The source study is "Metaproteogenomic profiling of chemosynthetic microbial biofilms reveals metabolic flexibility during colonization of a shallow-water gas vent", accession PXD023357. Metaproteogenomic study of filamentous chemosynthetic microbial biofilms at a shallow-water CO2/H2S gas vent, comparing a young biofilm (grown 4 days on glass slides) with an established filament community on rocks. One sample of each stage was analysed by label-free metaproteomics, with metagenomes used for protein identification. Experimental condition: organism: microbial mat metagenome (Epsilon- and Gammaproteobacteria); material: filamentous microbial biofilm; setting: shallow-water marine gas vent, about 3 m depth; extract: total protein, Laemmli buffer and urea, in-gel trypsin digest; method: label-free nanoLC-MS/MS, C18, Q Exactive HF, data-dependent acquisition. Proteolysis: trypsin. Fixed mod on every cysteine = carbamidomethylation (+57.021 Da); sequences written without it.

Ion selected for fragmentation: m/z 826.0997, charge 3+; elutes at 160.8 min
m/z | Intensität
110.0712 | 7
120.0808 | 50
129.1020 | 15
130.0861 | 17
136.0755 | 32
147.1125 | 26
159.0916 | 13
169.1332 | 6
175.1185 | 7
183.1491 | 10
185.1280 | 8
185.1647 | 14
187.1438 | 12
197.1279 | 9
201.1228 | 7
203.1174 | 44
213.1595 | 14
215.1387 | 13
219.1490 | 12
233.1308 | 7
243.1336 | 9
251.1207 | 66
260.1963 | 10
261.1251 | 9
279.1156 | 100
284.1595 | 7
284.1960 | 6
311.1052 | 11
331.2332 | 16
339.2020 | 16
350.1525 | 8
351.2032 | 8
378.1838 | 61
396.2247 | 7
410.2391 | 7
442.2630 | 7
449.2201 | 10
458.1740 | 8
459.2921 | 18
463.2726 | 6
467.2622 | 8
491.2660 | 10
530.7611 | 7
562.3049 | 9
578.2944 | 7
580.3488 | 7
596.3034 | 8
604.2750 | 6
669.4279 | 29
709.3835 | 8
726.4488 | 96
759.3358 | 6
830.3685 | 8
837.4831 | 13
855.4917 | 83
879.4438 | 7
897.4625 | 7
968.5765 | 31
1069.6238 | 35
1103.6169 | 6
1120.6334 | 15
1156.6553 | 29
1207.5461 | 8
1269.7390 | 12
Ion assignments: 279.1156 b2; 726.4488 y7; 855.4917 y8; 251.1207 a2; 378.1838 b3; 120.0808 imm. F; 1069.6238 y10; 136.0755 imm. Y; 968.5765 y9; 1156.6553 y11; 669.4279 y6; 147.1125 y1; 459.2921 y4; 130.0861 y1-NH3; 339.2020 int. PIQ; 331.2332 y3; 129.1020 y1-H2O; 213.1595 int. VI; 185.1647 int. VI-CO; 837.4831 y8-H2O; 215.1387 int. TI; 187.1438 int. TI-CO; 1269.7390 y12; 311.1052 int. YM[+15.9949]; 491.2660 b4; 260.1963 y2; 562.3049 b5; 243.1336 int. IE; 261.1251 int. M[+15.9949]L; 197.1279 int. TI-H2O; 458.1740 int. FYM[+15.9949]; 185.1280 int. IA; 1207.5461 b10; 233.1308 int. M[+15.9949]L-CO; 879.4438 b8-H2O; 442.2630 y4-NH3; 396.2247 int. GPIQ; 201.1228 int. LS; 410.2391 int. PIQA; 463.2726 a4; 284.1960 int. VIA
Proposed sequence: FMVIASTFYM[+15.9949]LSTIEGPIQAIK (prob. 99%)
Elemental formula: C115H182N24O32S2
Calculated mass: 2475.2793 Da
Mass error: -0.8 ppm
Intensity explained: 81%
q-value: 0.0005
Measured neutral mass: 2475.277 Da
Stretches of unproven order: F1-M2, S6-M10, P17-I18